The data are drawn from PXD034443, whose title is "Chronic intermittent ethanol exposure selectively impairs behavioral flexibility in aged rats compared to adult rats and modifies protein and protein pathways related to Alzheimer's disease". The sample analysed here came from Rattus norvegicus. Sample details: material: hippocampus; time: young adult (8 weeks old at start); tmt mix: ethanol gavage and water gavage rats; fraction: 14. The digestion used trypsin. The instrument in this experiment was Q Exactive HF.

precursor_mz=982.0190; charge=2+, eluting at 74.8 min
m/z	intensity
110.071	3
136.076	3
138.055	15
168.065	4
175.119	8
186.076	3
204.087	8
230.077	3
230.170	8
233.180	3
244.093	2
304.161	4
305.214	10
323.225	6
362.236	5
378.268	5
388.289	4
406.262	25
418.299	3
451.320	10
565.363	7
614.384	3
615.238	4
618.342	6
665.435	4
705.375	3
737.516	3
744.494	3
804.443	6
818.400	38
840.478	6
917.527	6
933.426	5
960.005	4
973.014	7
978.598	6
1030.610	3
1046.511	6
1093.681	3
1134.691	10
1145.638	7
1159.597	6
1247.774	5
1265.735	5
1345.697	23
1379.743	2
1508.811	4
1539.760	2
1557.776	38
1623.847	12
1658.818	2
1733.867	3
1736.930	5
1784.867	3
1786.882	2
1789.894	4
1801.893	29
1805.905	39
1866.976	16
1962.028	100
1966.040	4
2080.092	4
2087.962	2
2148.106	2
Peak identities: y1 +R at 175.119 | y2 +E at 304.161 | y7 at 818.400 | y8 +D at 933.426 | y9 +I at 1046.511 | y10 +I at 1159.597 | y12 +SV at 1345.697 | y14 +PD at 1557.776 | b1 +(tmtpro)-T at 406.262 | b3 +PD at 618.342 | b4 +S at 705.375 | b5 +V at 804.443 | b6 +I at 917.527 | b7 +I at 1030.610 | b8 +D at 1145.638 | y14-H2O at 1539.760 | a1 at 378.268 | precursor-H2O++ at 973.014 | tag ion at 305.214
Ranked matches:
  (tmtpro)-TPDSVIIDSLGQEER (prob. 99%)
Modifications: a TMTpro tag on the N-terminus | Formula: C77[13C]7H140N20[15N]2O31 | Precursor mass error: +0.2 ppm | Share of listed intensity explained: 36% | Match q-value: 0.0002 | Protein: Phospholipid-transporting ATPase (Atp8a1, A6JDA0) | Location: 511-525 | Residues whose order the peaks leave open: P2-D3, S9-E13